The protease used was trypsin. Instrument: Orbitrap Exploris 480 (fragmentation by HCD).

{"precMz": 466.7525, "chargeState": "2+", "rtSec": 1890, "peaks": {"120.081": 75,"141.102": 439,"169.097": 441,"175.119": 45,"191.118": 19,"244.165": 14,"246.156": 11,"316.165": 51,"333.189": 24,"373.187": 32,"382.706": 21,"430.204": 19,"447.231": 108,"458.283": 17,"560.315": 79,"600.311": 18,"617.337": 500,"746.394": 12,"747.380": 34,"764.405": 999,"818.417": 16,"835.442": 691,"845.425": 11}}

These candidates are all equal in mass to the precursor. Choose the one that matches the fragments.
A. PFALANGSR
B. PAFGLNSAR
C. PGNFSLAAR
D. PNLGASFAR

Choice B, PAFGLNSAR.

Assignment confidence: confident, 99%
Peak labels: Imm-F at 120.08; a2 at 141.10; b2 at 169.10; y1 at 175.12; y2 at 246.16; b3 at 316.17; y3 at 333.19; b4 at 373.19; y7 2+ at 382.71; y4-NH3 at 430.20; y4 at 447.23; y5 at 560.32; b6 at 600.31; y6 at 617.34; y7-H2O at 746.39; y7-NH3 at 747.38; y7 at 764.41; y8-NH3 at 818.42; y8 at 835.44